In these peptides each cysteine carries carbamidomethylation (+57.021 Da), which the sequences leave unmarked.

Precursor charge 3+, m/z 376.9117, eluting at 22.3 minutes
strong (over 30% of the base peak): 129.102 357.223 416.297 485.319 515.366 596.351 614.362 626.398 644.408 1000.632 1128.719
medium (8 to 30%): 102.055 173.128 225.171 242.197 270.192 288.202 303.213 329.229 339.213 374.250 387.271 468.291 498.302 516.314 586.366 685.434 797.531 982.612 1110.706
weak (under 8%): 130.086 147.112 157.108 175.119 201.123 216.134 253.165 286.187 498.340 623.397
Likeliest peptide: RISKEVIRK
Confidence in the match: 99%
Chemical formula: C49H93N17O13
Theoretical neutral mass: 1127.7139 Da
Explained intensity: 78%
Protein match: Enoyl-CoA delta isomerase 2 (ECI2, O75521)
Protein positions: 346-354
Order not fixed by the main ion series: R1-I2
Annotated peaks: 147.112 y1 | 303.213 y2 | 416.297 y3 | 515.366 y4 | 644.408 y5 | 270.192 b2 | 357.223 b3 | 485.319 b4 | 614.362 b5 | 982.612 b8 | 129.102 y1-H2O | 130.086 y1-NH3 | 286.187 y2-NH3 | 498.340 y4-NH3 | 626.398 y5-H2O | 253.165 b2-NH3 | 339.213 b3-H2O | 468.291 b4-NH3 | 596.351 b5-H2O | 242.197 a2 | 329.229 a3 | 586.366 a5 | 1128.719 precursor | 173.128 int IS-CO | 201.123 int IS | 216.134 int SK | 498.302 int EVIR | 102.055 E immonium

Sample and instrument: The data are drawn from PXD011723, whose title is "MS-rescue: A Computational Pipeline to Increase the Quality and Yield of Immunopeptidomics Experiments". In terms of species, the sample is from Homo sapiens. Note that the peptides were measured with no protease digestion. Spectra were acquired on Orbitrap Fusion Lumos.